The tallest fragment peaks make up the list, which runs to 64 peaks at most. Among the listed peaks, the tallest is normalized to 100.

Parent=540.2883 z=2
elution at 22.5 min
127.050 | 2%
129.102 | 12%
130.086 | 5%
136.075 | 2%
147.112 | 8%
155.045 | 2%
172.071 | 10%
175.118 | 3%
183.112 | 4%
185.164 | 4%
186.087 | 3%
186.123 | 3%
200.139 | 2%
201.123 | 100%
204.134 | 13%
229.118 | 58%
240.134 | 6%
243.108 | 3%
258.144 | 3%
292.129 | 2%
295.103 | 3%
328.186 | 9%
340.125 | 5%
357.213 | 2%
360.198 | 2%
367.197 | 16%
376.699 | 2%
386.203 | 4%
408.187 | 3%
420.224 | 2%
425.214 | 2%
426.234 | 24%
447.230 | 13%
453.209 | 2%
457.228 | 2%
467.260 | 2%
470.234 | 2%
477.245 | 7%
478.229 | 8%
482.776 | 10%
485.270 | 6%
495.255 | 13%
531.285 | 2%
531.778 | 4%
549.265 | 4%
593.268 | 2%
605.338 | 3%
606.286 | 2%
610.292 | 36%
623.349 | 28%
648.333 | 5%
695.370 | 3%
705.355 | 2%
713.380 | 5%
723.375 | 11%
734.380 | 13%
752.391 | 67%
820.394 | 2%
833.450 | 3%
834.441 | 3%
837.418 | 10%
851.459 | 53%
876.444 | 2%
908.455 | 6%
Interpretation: DLVEKQYGK (very high, 99%)
Mods: none
Calculated mass: 1078.5659 Da
Mass error: -3.5 ppm
Share of listed intensity explained: 78%
Bonds covered: 8 of 8
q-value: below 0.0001
Protein match: Trigger factor, N-terminal domain protein (Fjoh_1701, A5FJ86)
Position in protein: 52-60
Residues whose order the peaks leave open: none
Labelled peaks:
  129.102 y1-H2O
  130.086 y1-NH3
  136.075 imm. Y
  147.112 y1
  186.123 y2-H2O
  201.123 a2
  204.134 y2
  229.118 b2
  240.134 internal EK-H2O
  258.144 internal EK
  292.129 internal QY
  328.186 b3
  357.213 internal VEK
  367.197 y3
  376.699 y6 2+
  386.203 internal EKQ
  420.224 internal KQY
  426.234 y7 2+
  457.228 b4
  477.245 y4-H2O
  478.229 y4-NH3
  482.776 y8 2+
  485.270 internal VEKQ
  495.255 y4
  531.285 parent-H2O 2+
  531.778 parent-NH3 2+
  549.265 internal EKQY
  623.349 y5
  695.370 b6-H2O
  713.380 b6
  734.380 y6-H2O
  752.391 y6
  833.450 y7-H2O
  834.441 y7-NH3
  851.459 y7
  876.444 b7

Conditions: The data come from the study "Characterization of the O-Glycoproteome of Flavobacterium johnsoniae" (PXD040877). The sample was prepared from Flavobacterium johnsoniae UW101. Sample details: strain: UW101; extract: SDS-PAGE gel bands, trypsin digest. Proteins were subjected to digestion with trypsin. Data acquired on Orbitrap Fusion Lumos.